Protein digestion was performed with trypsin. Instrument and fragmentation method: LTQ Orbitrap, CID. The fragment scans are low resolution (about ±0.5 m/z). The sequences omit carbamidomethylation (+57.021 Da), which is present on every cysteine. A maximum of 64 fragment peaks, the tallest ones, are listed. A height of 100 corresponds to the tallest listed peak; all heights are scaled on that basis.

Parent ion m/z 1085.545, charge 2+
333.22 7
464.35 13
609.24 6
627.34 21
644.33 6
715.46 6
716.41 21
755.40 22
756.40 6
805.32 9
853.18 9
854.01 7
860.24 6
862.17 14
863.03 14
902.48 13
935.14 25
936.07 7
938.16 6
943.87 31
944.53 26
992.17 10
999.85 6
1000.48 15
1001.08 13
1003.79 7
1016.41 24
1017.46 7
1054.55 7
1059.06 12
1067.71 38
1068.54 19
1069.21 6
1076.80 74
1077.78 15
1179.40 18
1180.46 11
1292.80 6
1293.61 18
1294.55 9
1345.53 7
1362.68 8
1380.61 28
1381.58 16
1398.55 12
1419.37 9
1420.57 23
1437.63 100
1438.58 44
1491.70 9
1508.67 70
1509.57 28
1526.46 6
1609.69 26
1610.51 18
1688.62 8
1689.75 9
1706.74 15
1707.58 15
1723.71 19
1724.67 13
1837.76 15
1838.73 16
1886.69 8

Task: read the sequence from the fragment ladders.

The precursor sits at m/z 1085.545 with charge 2+, so the neutral mass is 2169.075 Da.

y ladder from the C-terminus, baseline water + proton = 19.018:
y? 333.22: +314.20 = tentatively K/Q + W, order unknown
y? 464.35: +131.13 = M
y? 627.34: +162.99 = Y
y? 755.40: +128.06 = K/Q
y? 902.48: +147.08 = F
y? 1016.41: +113.93 = N
y? 1179.40: +162.99 = Y
y? 1293.61: +114.21 = N
y? 1380.61: +87.00 = S
y? 1437.63: +57.02 = G
y? 1508.67: +71.04 = A
y? 1609.69: +101.02 = T
y? 1723.71: +114.02 = N
y? 1886.69: +162.98 = Y
The last y ion falls 283.39 short of MH+, which corresponds to tentatively P + W, order unknown

Take a proton (1.007) as the start and read the b series from the N-terminus:
b? 1706.74: +1705.73 = a gap, not read here
b? 1837.76: +131.02 = M
MH+ minus water minus the last b ion: 314.31 = tentatively K/Q + W, order unknown

That gives [283.39 Da]YNTAGSNYNF(K/Q)YM[314.20 Da]; these steps do not settle the rest.

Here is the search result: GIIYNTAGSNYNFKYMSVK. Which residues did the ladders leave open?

283.39: GII, 283.190 by calculation
314.20: SVK, 314.195 by calculation
The peptide's calculated mass is 2169.056 Da.

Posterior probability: 99%
Assigned peaks:
333.22 y3
464.35 y4
609.24 y5-H2O
627.34 y5
644.33 b6-H2O
715.46 b7-H2O
716.41 b7-NH3
755.40 y6
756.40 y6 isotope
805.32 y14²⁺
860.24 b9-NH3
902.48 y7
943.87 y16²⁺
1000.48 y17²⁺
1016.41 y8
1017.46 y8 isotope
1076.80 parent-H2O²⁺
1179.40 y9
1180.46 y9 isotope
1293.61 y10
1294.55 y10 isotope
1362.68 y11-H2O
1380.61 y11
1381.58 y11 isotope
1398.55 b13-NH3
1420.57 y12-NH3
1437.63 y12
1438.58 y12 isotope
1491.70 y13-NH3
1508.67 y13
1509.57 y13 isotope
1609.69 y14
1610.51 y14 isotope
1688.62 b15-H2O
1706.74 b15
1707.58 b15 isotope
1723.71 y15
1724.67 y15 isotope
1837.76 b16
1838.73 b16 isotope
1886.69 y16